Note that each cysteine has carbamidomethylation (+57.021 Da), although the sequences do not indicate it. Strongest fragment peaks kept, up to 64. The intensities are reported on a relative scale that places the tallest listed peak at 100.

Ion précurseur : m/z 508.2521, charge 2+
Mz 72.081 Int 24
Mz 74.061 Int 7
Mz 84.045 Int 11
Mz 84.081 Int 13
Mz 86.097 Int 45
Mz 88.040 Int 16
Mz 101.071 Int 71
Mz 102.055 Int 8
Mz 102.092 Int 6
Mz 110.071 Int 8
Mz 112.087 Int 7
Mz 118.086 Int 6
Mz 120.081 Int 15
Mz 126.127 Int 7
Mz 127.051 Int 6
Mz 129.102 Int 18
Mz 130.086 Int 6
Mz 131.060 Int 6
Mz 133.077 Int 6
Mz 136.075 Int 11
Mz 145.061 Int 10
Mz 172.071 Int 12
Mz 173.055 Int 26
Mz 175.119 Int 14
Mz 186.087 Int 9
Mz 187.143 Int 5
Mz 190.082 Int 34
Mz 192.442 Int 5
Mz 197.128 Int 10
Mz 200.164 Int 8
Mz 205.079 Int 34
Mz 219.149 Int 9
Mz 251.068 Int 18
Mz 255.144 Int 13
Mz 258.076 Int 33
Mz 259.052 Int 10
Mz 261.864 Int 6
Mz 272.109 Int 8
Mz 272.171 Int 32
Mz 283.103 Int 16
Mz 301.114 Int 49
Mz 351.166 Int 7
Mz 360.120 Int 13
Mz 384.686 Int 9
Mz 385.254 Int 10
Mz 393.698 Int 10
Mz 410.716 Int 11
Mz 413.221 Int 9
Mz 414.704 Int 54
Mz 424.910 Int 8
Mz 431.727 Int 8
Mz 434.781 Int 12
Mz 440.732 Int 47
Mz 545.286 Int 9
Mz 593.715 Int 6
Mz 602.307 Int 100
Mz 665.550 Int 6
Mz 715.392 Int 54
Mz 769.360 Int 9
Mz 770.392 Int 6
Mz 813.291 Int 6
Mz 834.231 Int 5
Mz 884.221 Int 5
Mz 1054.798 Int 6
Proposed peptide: DGQIGCLPR (0.99)
PTMs: only the fixed ones; Chemical formula: C41H70N14O14S; Monoisotopic mass: 1014.4917 Da; Error: -2.0 ppm; Intensity explained: 45%; Backbone bonds with an ion: 7 of 8; Protein: CCN family member 3 (Ccn3, Q64299)
Explained peaks:
ion	m/z
y5	602.307
imm Q	101.071
y6	715.392
b3	301.114
imm L/I	86.097
y2	272.171
b2	173.055
a1	88.040
b3-18	283.103
y1	175.119
y2-17	255.144
imm Q-17	84.045
y3	385.254
a2	145.061
y4	545.286
imm R-17	112.087

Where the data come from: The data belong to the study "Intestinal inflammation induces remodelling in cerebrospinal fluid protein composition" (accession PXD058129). Biological source: Mus musculus. The digest was prepared with trypsin. Which instrument? Q Exactive.